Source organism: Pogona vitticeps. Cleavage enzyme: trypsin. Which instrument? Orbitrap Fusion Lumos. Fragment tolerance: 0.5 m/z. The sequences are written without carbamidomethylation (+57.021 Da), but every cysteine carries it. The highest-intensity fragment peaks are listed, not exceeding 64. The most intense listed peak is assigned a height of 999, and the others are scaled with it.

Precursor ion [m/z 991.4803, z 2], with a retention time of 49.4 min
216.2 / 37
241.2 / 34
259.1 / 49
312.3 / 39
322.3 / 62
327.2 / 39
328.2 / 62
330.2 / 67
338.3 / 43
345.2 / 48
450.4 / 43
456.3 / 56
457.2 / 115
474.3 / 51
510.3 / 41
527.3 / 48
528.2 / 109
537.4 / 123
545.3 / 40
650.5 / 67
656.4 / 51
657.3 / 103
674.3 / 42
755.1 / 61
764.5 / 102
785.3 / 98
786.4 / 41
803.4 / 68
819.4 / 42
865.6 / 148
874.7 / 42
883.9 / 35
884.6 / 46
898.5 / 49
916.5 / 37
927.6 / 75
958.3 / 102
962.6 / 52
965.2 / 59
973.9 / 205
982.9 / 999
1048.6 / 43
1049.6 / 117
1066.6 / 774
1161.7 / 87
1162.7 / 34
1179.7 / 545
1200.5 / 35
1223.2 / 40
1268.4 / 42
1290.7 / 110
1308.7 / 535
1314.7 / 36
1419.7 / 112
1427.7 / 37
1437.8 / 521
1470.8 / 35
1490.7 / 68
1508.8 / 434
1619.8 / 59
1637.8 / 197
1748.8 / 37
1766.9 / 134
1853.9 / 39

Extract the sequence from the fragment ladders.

Precursor at m/z 991.4803 and 2+, hence neutral mass 1980.946 Da.

y series, C-terminal residue first, counted from water plus a proton (19.018):
y2 322.3: +303.3 = a gap that fits F + R, or M(+15.99) + R (order open)
y3 450.4: +128.1 = K/Q
y4 537.4: +87.0 = S
y5 650.5: +113.1 = L/I
y6 764.5: +114.0 = N
y7 865.6: +101.1 = T
y9 1066.6: +201.0 = a gap that fits N + S (order open)
y10 1179.7: +113.1 = L/I
y11 1308.7: +129.0 = E
y12 1437.8: +129.1 = E
y13 1508.8: +71.0 = A
y14 1637.8: +129.0 = E
y15 1766.9: +129.1 = E
y16 1853.9: +87.0 = S
What is left from the last y ion to MH+: 128.1 = K/Q

b ladder, starting at 1.007 for a proton, read from the N-terminus:
b2 216.2: +215.2 = a gap that fits K/Q + S, or N + T (order open)
b3 345.2: +129.0 = E
b4 474.3: +129.1 = E
b5 545.3: +71.0 = A
b6 674.3: +129.0 = E
b7 803.4: +129.1 = E
b8 916.5: +113.1 = L/I

Putting the steps together: (K/Q)SEEAEEL<gap 201.0>TNLS(K/Q)<gap 303.3>. This is not a full sequence. L is written for L/I.

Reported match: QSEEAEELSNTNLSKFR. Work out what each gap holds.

The gap of 201.0 is SN, calculated 201.075.
The gap of 303.3 is FR, calculated 303.170.
Total: 1980.939 Da calculated, 1980.946 Da from the precursor.

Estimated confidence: firm, 99%
Marked peaks: 216.2 [b2], 322.3 [y2], 327.2 [b3-H2O], 328.2 [b3-NH3], 345.2 [b3], 450.4 [y3], 456.3 [b4-H2O], 457.2 [b4-NH3], 474.3 [b4], 527.3 [b5-H2O], 528.2 [b5-NH3], 537.4 [y4], 545.3 [b5], 650.5 [y5], 656.4 [b6-H2O], 657.3 [b6-NH3], 674.3 [b6], 755.1 [y13++], 764.5 [y6], 785.3 [b7-H2O], 803.4 [b7], 865.6 [y7], 883.9 [y15++], 898.5 [b8-H2O], 916.5 [b8], 927.6 [y16++], 962.6 [y8-NH3], 982.9 [precursor-H2O++], 1048.6 [y9-H2O], 1049.6 [y9-NH3], 1066.6 [y9], 1161.7 [y10-H2O], 1179.7 [y10], 1200.5 [b11-H2O], 1290.7 [y11-H2O], 1308.7 [y11], 1314.7 [b12-H2O], 1419.7 [y12-H2O], 1427.7 [b13-H2O], 1437.8 [y12], 1490.7 [y13-H2O], 1508.8 [y13], 1619.8 [y14-H2O], 1637.8 [y14], 1748.8 [y15-H2O], 1766.9 [y15], 1853.9 [y16]